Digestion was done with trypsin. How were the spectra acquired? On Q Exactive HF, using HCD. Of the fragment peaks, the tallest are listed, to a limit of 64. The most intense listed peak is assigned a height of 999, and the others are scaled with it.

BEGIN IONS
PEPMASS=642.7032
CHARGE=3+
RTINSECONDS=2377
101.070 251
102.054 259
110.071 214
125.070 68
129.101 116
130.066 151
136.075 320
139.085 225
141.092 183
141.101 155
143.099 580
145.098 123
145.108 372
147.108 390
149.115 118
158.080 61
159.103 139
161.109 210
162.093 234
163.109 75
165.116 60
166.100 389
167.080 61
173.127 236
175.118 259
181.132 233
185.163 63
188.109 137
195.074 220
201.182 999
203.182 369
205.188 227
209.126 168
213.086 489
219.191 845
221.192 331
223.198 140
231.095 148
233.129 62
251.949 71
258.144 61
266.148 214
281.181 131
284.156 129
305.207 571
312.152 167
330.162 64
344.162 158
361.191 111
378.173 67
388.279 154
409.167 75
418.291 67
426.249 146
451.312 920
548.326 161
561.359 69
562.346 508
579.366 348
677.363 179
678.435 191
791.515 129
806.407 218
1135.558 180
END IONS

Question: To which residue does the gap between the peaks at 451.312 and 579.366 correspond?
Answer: Peak-to-peak difference 128.054; matches glutamine (Q), residue mass 128.059.

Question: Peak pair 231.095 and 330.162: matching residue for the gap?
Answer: Taking the difference yields 99.067, in agreement with valine (V), residue mass 99.068.

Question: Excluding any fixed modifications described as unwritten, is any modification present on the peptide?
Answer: Yes, it has acetylation on the N-terminus, an iTRAQ 8-plex tag on K5 and an iTRAQ 8-plex tag on K11.

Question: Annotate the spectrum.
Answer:
Imm-Q: 101.070
a1: 102.054
b2-H2O: 213.086
b2: 231.095
cleaved tag: 305.207
b3-H2O: 312.152
b3: 330.162
y1: 451.312
y2-H2O: 561.359
y2-NH3: 562.346
y2: 579.366
internal DK(itraq8)E: 677.363
y3: 678.435
y4: 791.515
internal DK(itraq8)EE: 806.407
b7: 1135.558

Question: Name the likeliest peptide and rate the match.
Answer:
1. (ac)-STVDK(itraq8)EELVQK(itraq8), probability 99%

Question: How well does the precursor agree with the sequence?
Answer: The computed m/z is 642.7050; the error is therefore -2.8 ppm.

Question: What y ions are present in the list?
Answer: y1, y2, y3 and y4.

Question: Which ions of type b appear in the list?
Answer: b2, b3 and b7.